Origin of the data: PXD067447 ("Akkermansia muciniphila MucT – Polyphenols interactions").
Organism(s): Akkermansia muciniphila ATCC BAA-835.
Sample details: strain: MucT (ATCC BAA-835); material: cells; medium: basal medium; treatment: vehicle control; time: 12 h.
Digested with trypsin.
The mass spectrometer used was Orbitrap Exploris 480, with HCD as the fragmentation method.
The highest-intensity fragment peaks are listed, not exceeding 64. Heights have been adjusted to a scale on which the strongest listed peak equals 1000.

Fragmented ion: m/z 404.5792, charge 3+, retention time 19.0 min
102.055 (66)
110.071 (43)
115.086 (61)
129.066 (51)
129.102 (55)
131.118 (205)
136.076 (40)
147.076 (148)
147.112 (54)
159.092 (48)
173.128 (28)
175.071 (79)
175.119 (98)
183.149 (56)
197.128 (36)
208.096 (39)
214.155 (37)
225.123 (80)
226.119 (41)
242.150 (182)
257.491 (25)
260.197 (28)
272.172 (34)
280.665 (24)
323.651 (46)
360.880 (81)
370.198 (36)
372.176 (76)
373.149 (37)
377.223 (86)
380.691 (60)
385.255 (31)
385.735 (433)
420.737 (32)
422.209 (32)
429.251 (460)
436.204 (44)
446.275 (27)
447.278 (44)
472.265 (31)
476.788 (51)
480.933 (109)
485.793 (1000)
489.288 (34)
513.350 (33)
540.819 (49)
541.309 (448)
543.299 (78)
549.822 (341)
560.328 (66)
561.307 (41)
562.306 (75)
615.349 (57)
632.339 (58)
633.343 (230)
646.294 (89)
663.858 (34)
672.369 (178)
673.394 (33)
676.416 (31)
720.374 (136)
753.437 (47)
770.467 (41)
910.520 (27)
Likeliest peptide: LQLSPIAGTRR [very high]
Modifications: none | Elemental formula: C52H94N18O15 | Mass error: +1.0 ppm | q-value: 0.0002 | Protein match: Anthranilate synthase (Amuc_1531, B2ULG5) | Measured neutral mass: 1210.716 Da
Ions assigned:
m/z 485.793: y9^2
m/z 429.251: y8^2
m/z 541.309: y10-NH3^2
m/z 385.735: y7^2
m/z 549.822: y10^2
m/z 242.150: b2
m/z 175.119: y1
m/z 377.223: y7-NH3^2
m/z 225.123: b2-NH3
m/z 543.299: y5-NH3
m/z 560.328: y5
m/z 476.788: y9-H2O^2
m/z 129.066: int. AG
m/z 540.819: y10-H2O^2
m/z 753.437: y7-NH3
m/z 770.467: y7
m/z 214.155: a2
m/z 489.288: y4
m/z 420.737: y8-NH3^2
m/z 472.265: y4-NH3
m/z 280.665: y5^2